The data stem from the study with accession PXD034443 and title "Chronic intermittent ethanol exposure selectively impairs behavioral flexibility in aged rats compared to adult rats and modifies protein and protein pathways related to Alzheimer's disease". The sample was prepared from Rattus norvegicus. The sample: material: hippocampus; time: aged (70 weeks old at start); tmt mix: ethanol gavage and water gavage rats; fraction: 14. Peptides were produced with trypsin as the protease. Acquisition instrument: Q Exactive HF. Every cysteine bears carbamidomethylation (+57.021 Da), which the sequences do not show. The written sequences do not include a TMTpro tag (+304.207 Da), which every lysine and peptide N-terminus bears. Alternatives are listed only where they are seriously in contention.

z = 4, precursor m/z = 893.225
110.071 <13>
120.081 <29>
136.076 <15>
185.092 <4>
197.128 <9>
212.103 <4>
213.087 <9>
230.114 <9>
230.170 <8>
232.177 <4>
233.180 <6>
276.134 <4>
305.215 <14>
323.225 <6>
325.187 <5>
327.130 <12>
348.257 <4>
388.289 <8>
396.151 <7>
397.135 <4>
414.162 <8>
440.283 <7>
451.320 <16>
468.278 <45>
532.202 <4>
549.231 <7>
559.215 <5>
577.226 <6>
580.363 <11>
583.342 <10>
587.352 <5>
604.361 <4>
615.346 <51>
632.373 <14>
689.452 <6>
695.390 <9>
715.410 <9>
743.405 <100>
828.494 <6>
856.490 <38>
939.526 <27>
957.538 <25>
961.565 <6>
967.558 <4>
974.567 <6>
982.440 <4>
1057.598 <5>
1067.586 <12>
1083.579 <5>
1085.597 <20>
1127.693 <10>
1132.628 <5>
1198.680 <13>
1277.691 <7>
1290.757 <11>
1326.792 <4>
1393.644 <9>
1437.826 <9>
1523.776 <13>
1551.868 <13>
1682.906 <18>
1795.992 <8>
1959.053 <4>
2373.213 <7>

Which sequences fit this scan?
{"YFQLTQLPDNSYIMNFYKDEK": "99%"}

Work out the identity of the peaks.
120.081 → imm. F
136.076 → imm. Y
185.092 → int. PD-CO
212.103 → int. TQ-H2O
213.087 → int. PD
230.114 → int. TQ
276.134 → int. FQ
305.215 → intact tag
327.130 → int. PDN
414.162 → int. PDNS
440.283 → a1+
451.320 → y1+
468.278 → b1+
577.226 → int. PDNSY
580.363 → y2+
587.352 → a2+
615.346 → b2+
695.390 → y3+
715.410 → a3+
743.405 → b3+
828.494 → a4+
856.490 → b4+
939.526 → b5-H2O+
957.538 → b5+
1057.598 → a6+
1067.586 → b6-H2O+
1085.597 → b6+
1127.693 → y4+
1198.680 → b7+
1290.757 → y5+
1437.826 → y6+
1551.868 → y7+
1682.906 → y8+
1795.992 → y9+
1959.053 → y10+